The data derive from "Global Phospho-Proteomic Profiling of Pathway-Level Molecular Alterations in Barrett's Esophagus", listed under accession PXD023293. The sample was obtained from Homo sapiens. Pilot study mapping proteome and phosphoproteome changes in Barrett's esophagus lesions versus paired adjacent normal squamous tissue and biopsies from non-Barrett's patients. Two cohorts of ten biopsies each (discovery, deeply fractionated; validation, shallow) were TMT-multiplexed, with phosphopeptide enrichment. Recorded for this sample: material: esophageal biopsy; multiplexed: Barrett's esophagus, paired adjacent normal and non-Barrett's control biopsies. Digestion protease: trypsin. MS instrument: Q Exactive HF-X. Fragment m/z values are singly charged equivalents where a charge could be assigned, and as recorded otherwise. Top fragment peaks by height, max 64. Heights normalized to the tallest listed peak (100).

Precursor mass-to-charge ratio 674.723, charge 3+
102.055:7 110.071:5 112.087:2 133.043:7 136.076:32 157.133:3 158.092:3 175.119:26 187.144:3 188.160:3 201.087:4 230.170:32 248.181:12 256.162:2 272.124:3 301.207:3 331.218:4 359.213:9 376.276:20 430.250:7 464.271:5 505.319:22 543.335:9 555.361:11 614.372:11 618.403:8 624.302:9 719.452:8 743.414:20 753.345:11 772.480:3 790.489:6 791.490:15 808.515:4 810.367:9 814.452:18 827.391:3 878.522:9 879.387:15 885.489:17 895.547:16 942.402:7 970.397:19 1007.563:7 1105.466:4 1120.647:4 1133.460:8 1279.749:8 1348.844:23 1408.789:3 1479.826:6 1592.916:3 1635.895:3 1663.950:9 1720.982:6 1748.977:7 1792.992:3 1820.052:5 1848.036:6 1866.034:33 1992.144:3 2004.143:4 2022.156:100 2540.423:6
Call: (tmt)-EALAEAALESPRPALVR
Match confidence: very strong, 99%
Formula: C86[13C]4H153N24[15N]O27
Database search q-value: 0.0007
Protein: Na(+)/H(+) exchange regulatory cofactor NHE-RF1 (NHERF1, O14745)
Residues: 271-287
Taxon: Homo sapiens
Measured neutral mass: 2021.147 Da
Peak annotations: 175.119: y_1; 555.361: y_5; 808.515: y_7; 895.547: y_8; 1279.749: y_12; 1408.789: y_13; 1479.826: y_14; 1592.916: y_15; 1663.950: y_16; 359.213: b_1; 430.250: b_2; 543.335: b_3; 614.372: b_4; 743.414: b_5; 814.452: b_6; 885.489: b_7; 1635.895: b_14; 1748.977: b_15; 1848.036: b_16; 158.092: y_1-17; 791.490: y_7-17; 878.522: y_8-17; 1007.563: y_9-17; 1120.647: y_10-17; 331.218: a_1; 1720.982: a_15; 1820.052: a_16; 2022.156: prec; 272.124: internal AEA; 102.055: imm E; 112.087: imm R-17; 230.170: cleaved tag